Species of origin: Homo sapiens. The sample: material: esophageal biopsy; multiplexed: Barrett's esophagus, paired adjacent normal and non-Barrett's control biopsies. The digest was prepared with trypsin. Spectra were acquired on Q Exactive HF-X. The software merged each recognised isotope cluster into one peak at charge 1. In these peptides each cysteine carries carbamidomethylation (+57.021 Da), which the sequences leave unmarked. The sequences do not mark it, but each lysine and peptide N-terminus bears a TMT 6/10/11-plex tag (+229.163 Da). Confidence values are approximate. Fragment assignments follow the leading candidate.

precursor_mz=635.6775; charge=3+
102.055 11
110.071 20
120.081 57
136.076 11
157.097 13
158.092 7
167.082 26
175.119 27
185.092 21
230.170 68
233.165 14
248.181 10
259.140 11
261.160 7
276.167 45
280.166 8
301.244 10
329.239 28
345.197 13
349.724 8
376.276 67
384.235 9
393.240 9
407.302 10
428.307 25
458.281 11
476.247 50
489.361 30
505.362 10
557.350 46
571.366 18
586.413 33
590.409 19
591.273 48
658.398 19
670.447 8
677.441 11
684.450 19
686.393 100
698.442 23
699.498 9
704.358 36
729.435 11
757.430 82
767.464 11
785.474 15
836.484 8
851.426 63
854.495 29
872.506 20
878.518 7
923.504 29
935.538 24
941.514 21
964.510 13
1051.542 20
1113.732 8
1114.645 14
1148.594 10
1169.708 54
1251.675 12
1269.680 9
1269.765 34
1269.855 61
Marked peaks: y1 at 175.119, y2 at 276.167, y4 at 476.247, y5 at 591.273, y6 at 704.358, y7 at 851.426, y8 at 964.510, y9 at 1051.542, y10 at 1148.594, b1 at 329.239, b2 at 428.307, b3 at 557.350, b4 at 686.393, b5 at 757.430, b7 at 941.514, y1-17 at 158.092, y2-17 at 259.140, b7-18 at 923.504, a1 at 301.244, a4 at 658.398, a5 at 729.435, int(PS-28) at 157.097, int(PS-18) at 167.082, int(PS) at 185.092, int(IF-28) at 233.165, int(IF) at 261.160, immonium E at 102.055, immonium F at 120.081, tag ion at 230.170
Call: VVEEAPSIFLDAETR [high, 99%]
PTMs: only the fixed ones
Mass error: +0.7 ppm
Share of listed intensity explained: 58%
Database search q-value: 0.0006
Organism: Homo sapiens
Precursor neutral mass: 1904.011 Da